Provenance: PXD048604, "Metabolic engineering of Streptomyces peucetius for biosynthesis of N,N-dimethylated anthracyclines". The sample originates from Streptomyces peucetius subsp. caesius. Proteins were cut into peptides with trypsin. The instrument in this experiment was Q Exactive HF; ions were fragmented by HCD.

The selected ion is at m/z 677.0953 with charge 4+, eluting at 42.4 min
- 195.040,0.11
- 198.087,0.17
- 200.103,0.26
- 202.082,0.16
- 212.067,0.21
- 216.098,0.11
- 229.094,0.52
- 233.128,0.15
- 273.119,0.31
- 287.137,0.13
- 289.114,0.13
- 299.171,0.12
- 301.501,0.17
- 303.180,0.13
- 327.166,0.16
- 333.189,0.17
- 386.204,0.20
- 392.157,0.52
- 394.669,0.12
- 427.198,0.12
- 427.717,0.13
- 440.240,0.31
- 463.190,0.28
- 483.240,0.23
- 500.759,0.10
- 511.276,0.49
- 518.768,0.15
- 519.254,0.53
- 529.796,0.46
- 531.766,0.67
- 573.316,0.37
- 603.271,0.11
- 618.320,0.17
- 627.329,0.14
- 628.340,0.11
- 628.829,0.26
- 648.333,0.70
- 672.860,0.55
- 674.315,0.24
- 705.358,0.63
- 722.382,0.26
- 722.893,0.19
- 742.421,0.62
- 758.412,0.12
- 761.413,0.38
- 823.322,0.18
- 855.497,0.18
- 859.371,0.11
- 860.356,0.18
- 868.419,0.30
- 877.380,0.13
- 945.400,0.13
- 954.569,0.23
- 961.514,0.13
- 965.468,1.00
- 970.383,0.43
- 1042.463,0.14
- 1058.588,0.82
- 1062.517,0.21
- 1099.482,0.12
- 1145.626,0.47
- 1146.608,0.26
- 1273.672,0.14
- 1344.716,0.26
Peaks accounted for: y2 = 303.180, y3 = 440.240, y4 = 511.276, y5 = 648.333, y6 = 761.413, y8 = 961.514, y9 = 1058.588, y9 2+ = 529.796, y10 = 1145.626, y10 2+ = 573.316, y11 = 1273.672, y12 = 1344.716, y12 2+ = 672.860, y13 2+ = 722.382, b2 = 229.094, b3 = 392.157, b4 = 463.190, b8 = 877.380, y11-H2O 2+ = 628.340, y11-NH3 2+ = 628.829, b2-NH3 = 212.067, b8-H2O = 859.371, b8-NH3 = 860.356, internal NT-H2O = 198.087, internal AQ = 200.103, internal SN = 202.082, internal NT = 216.098, internal SNA = 273.119, internal NTA = 287.137, internal VAQ = 299.171, internal ALSN = 386.204
Shortlist:
#1 NNYAQNTALSNAVAQSPSLLHAHQR: very strong, 99%
Matched intensity: 53%; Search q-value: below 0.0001; Precursor neutral mass: 2704.352 Da; Stretches of unproven order: Q5-A8, L9-A12, S18-L19, Q24-R25
Probable second peptide in the scan: YMHNYNFPPYSVGETGR (3+), giving y3 = 333.189, y5 = 519.254, y6 = 618.320, y7 = 705.358, b6 = 823.322, y8 = 868.419, y9 = 965.468, b7 = 970.383, y10 = 1062.517